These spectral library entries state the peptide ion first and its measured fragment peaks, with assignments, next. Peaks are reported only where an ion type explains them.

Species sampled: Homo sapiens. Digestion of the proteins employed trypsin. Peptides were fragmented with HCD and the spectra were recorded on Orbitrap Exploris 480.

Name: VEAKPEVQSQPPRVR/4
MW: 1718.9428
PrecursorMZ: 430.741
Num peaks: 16
175.118 22 y1+
199.107 6 internal PE-CO
200.139 7 internal AK
201.123 16 a2+
227.101 11 internal PE
229.118 5 b2+
420.246 6 y7++
474.275 5 y12+++
475.764 5 y8-NH3++
484.276 10 y8++
533.808 18 y9++
598.329 13 y10++
607.365 9 y5-NH3+
624.393 7 y5+
638.346 8 y11-NH3++
646.855 100 y11++
Conf.: very high, 99%

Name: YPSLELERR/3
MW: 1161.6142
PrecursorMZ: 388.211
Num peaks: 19
136.075 100 immonium Y
157.097 6 internal PS-CO
166.113 6 y2++
173.128 14 internal SL-CO
175.118 22 y1+
185.091 6 internal PS
201.123 10 internal SL
215.137 9 internal LE-CO
243.134 6 internal LE
287.176 6 y4++
331.218 11 y2+
333.855 20 y8+++
408.239 14 y6++
451.754 76 y7++
500.281 63 y8++
556.316 6 y4-NH3+
669.339 8 internal PSLELE
798.444 5 y6-NH3+
885.471 6 y7-NH3+
Conf.: very high, 99%

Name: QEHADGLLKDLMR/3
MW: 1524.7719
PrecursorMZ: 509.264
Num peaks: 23
110.071 49 immonium H
175.118 39 y1+
209.103 12 internal HA
240.097 12 b2-H2O+
323.173 13 y5-NH3++
331.685 16 y5++
378.139 15 b3-NH3+
388.228 13 y6++
419.242 40 y3+
473.280 15 y8++
503.259 17 precursor-H2O+++
503.592 35 precursor-NH3+++
534.269 100 y4+
563.221 10 b5-H2O+
564.206 16 b5-NH3+
566.313 16 y10++
620.239 21 b6-H2O+
621.226 53 b6-NH3+
634.840 19 y11++
662.363 82 y5+
733.326 16 b7-H2O+
775.448 31 y6+
1060.582 11 y9+
Conf.: very high, 99%

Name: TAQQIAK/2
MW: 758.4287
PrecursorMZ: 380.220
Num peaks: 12
129.102 100 y1-H2O+
130.086 30 y1-NH3+
145.097 85 a2+
147.112 41 y1+
173.091 23 b2+
218.149 22 y2+
328.161 9 internal AQQ
442.264 12 y4-NH3+
459.292 8 y4+
570.325 27 y5-NH3+
587.351 19 y5+
658.387 18 y6+
Conf.: very high, 99%

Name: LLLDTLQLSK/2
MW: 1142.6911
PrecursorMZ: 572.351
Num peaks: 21
129.102 43 y1-H2O+
130.086 10 y1-NH3+
147.112 19 y1+
197.128 9 internal TL-H2O
199.180 100 a2+
201.123 10 internal LS
215.139 9 internal TL
227.175 39 b2+
229.119 6 internal LD
234.144 7 y2+
242.150 7 internal LQ
312.155 6 internal LDT-H2O
330.166 9 internal LDT
347.229 9 y3+
475.285 9 y4+
588.368 5 y5+
689.414 22 y6+
804.442 33 y7+
899.508 6 y8-H2O+
917.528 54 y8+
1030.603 8 y9+
Conf.: very high, 99%